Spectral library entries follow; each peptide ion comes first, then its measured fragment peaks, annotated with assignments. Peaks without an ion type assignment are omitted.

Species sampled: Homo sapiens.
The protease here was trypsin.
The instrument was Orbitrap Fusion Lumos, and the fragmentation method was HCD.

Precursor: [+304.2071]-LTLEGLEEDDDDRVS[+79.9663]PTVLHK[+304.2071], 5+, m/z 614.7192
110.071 26 immonium H
143.118 23 internal GL-CO
169.061 4 internal EG-H2O
171.113 12 internal GL
187.071 6 internal EG
199.108 4 internal PT
215.139 9 internal TL
243.134 10 internal LE
251.150 6 internal LH
294.693 70 y2++
300.155 6 internal LEG
305.214 27 cleaved tag
351.235 19 y3++
390.304 14 a1
400.769 5 y4++
418.299 50 b1
451.320 97 y1
491.351 5 a2
499.819 10 y6++
501.336 47 b2-H2O
519.346 100 b2
588.379 78 y2
604.436 10 a3
632.430 63 b3
701.462 22 y3
761.472 23 b4
818.494 68 b5
891.967 5 y13-H3PO4++
931.578 4 b6
Confidence: probable
Other candidates: [+304.2071]-LTLEGLEEDDDDRVSPT[+79.9663]VLHK[+304.2071] (unlikely)

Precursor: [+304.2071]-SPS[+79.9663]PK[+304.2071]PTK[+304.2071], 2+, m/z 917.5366
305.214 100 cleaved tag
364.252 33 a1
392.246 99 b1
451.320 56 y1
461.304 27 a2
649.420 96 y3
868.544 46 parent-H3PO4++
1178.770 55 y5
Confidence: confident

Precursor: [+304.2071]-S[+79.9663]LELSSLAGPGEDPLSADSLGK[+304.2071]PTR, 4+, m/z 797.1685
155.081 14 internal GP
173.128 5 internal LS-CO
175.119 8 y1
201.123 6 internal LS
212.103 6 internal GPG
213.087 6 internal DP
226.119 7 internal AGP
284.124 9 internal PGE
305.214 22 cleaved tag
373.219 9 y3
399.151 25 internal PGED
487.320 12 b2-H3PO4
531.833 18 y7++
616.362 32 b3-H3PO4
648.683 6 y16+++
668.381 11 y10++
714.339 47 b3
724.923 15 y11++
729.446 9 b4-H3PO4
773.449 100 y12++
816.480 5 b5-H3PO4
827.424 12 b4
830.962 16 y13++
862.542 5 y5
895.482 6 y14++
896.443 9 b5-H2O
903.510 7 b6-H3PO4
923.994 12 y15++
972.520 25 y16++
983.475 18 b6-H2O
1001.032 17 y17++
1036.551 7 y18++
1062.657 13 y7
1087.630 8 b8-H3PO4
1144.651 6 b9-H3PO4
1177.684 9 y8
1248.721 8 y9
1335.753 15 y10
1448.839 6 y11
1545.890 17 y12
Confidence: confident

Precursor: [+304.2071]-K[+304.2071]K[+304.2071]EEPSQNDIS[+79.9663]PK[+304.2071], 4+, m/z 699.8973
274.690 39 y2++
305.215 47 cleaved tag
309.201 11 y3-H3PO4++
451.320 76 y1
476.640 14 b4+++
538.002 7 b6+++
542.220 7 internal PSQND
548.373 100 y2
580.687 13 b7+++
617.395 36 y3-H3PO4
618.702 7 b8+++
657.044 70 b9+++
675.403 13 parent-H3PO4++++
714.456 24 b4++
730.479 17 y4-H3PO4
806.498 9 b6++
845.504 8 y5-H3PO4
870.525 7 b7++
959.547 6 y6-H3PO4
985.062 23 b9++
1271.691 7 y9-H3PO4
Confidence: confident

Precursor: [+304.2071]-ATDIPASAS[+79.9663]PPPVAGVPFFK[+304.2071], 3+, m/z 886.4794
120.081 11 immonium F
141.102 5 internal PA-CO
169.097 10 internal PA
169.133 10 internal PV-CO
195.113 7 internal PP
197.128 6 internal PV
217.133 12 internal PF-CO
245.128 8 internal PF
294.181 8 internal PPV
305.214 21 cleaved tag
325.187 6 internal PVAG
365.218 9 internal PPVA
376.251 15 b1
391.234 7 internal PPPV
422.240 11 internal PPVAG
451.320 46 y1
521.308 8 internal PPVAGV
592.326 100 b3
598.388 33 y2
677.415 7 a4
681.909 6 y10++
682.410 8 y10++ isotope
705.410 100 b4
745.456 13 y3
842.509 95 y4
873.499 42 b6
942.521 7 b7-H2O
960.531 13 b7
998.599 6 y6
1069.636 7 y7
1100.590 17 b9-H3PO4
Confidence: confident

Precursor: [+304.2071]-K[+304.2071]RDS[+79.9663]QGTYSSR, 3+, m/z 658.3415
136.076 4 immonium Y
158.092 4 y1-NH3
175.119 20 y1
262.151 6 y2
305.214 3 cleaved tag
349.183 4 y3
447.312 4 b2++
496.312 4 b3-NH3++
504.826 15 b3++
512.246 4 y4
539.337 10 b4-H3PO4++
603.366 3 b5-H3PO4++
613.294 4 y5
625.682 100 parent-H3PO4+++
670.315 8 y6
780.361 3 y7-H2O
798.373 14 y7
867.395 31 y8-H3PO4
982.421 7 y9-H3PO4
Confidence: confident